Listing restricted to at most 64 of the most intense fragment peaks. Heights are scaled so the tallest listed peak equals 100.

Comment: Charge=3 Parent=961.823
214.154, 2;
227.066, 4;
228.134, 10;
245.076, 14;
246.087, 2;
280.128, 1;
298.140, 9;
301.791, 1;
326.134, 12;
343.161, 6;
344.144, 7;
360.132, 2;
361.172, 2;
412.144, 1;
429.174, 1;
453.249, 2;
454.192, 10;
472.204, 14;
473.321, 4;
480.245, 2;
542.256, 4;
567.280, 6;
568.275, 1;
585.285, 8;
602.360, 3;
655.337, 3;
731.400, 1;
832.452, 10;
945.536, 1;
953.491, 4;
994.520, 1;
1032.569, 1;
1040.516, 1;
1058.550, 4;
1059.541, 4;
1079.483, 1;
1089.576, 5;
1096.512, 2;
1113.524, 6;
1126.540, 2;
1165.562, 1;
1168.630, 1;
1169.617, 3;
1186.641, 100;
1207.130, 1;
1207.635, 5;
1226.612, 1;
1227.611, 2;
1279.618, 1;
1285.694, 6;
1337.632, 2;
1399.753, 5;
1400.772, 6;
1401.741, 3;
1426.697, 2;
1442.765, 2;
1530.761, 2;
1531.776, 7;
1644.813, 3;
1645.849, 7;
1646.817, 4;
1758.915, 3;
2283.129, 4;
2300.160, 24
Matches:
1. EDVQIGQQDLLNMNVPGSITEEGIRK [99%]
Modifications: none | Calculated monoisotopic mass: 2882.4444 Da | Backbone bonds with an ion: 16 of 25 | Protein: Malate synthase (SMACR_05223, A0A8S8ZTF3) | Protein's organism: Sordaria macrospora | Order not shown by the fragments: E1-D2, G6-L10, N12-M13, G23-K26
Fragment matches:
214.154, 2 none;
227.066, 4 b2-18;
228.134, 10 internal VQ;
245.076, 14 b2;
246.087, 2 none;
280.128, 1 none;
298.140, 9 none;
301.791, 1 none;
326.134, 12 b3-18;
343.161, 6 internal DVQ;
344.144, 7 b3;
360.132, 2 internal NMN;
361.172, 2 none;
412.144, 1 none;
429.174, 1 internal GQQD;
453.249, 2 none;
454.192, 10 b4-18;
472.204, 14 b4;
473.321, 4 y4;
480.245, 2 none;
542.256, 4 none;
567.280, 6 b5-18;
568.275, 1 none;
585.285, 8 b5;
602.360, 3 y5;
655.337, 3 none;
731.400, 1 y6;
832.452, 10 y7;
945.536, 1 y8;
953.491, 4 none;
994.520, 1 none;
1032.569, 1 y9;
1040.516, 1 none;
1058.550, 4 none;
1059.541, 4 none;
1079.483, 1 none;
1089.576, 5 y10;
1096.512, 2 none;
1113.524, 6 none;
1126.540, 2 b10;
1165.562, 1 none;
1168.630, 1 y11-18;
1169.617, 3 y11-17;
1186.641, 100 y11;
1207.130, 1 none;
1207.635, 5 none;
1226.612, 1 none;
1227.611, 2 none;
1279.618, 1 none;
1285.694, 6 y12;
1337.632, 2 none;
1399.753, 5 y13;
1400.772, 6 none;
1401.741, 3 none;
1426.697, 2 none;
1442.765, 2 none;
1530.761, 2 none;
1531.776, 7 none;
1644.813, 3 y15;
1645.849, 7 none;
1646.817, 4 none;
1758.915, 3 none;
2283.129, 4 none;
2300.160, 24 none

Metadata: In terms of species, the sample is from Sordaria macrospora. Conditions of this sample: strain: R19027 (wild type); genotype: wild type; genome: PRJNA391581; material: mycelium; time: 7 days; medium: BMM liquid medium; method: trypsin digestion, pH 8. Protease: trypsin.